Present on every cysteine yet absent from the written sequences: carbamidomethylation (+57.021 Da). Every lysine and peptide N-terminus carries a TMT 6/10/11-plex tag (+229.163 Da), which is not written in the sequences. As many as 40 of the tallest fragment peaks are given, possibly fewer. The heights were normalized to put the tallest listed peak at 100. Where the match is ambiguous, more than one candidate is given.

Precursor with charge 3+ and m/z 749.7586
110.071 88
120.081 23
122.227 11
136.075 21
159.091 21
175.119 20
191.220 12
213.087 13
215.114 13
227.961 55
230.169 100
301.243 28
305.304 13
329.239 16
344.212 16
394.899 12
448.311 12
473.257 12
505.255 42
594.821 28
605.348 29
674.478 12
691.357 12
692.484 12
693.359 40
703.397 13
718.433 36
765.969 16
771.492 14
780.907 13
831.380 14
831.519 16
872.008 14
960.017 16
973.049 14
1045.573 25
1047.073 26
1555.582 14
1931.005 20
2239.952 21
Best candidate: VFEIILDKNPDMAAGR (secure)
Modifications: only the fixed ones
Chemical formula: C95[13C]8H169N23[15N]2O28S
Explained intensity: 47%
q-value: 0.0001
From protein: Eukaryotic translation initiation factor 2 subunit 2 (eIF2beta, P41375)
Residues: 162-177
Organism: Drosophila melanogaster
Precursor neutral mass: 2246.254 Da
Annotation: 120.081 immonium F, 175.119 y1, 215.114 y2-NH3, 230.169 whole tag, 301.243 a1, 329.239 b1, 448.311 a2, 505.255 y5, 594.821 y9 2+, 605.348 b3, 718.433 b4, 765.969 b9 2+, 831.380 y8, 831.519 b5, 872.008 b11 2+, 960.017 y15 2+, 973.049 b13 2+

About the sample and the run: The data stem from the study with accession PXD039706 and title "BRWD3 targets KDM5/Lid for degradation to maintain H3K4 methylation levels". Species: Drosophila melanogaster. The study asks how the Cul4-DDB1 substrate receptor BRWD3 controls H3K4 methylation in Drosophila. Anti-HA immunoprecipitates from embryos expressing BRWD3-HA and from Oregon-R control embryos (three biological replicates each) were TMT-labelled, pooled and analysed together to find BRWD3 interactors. Experimental condition: material: embryos; time: 18-24 h after egg laying; extract: anti-HA immunoprecipitation; mixed conditions: BRWD3-HA IP and Oregon-R control IP, 3 replicates each. The protein sample was treated with trypsin for digestion. The fragmentation method was HCD, and the measurements were made on Orbitrap Fusion.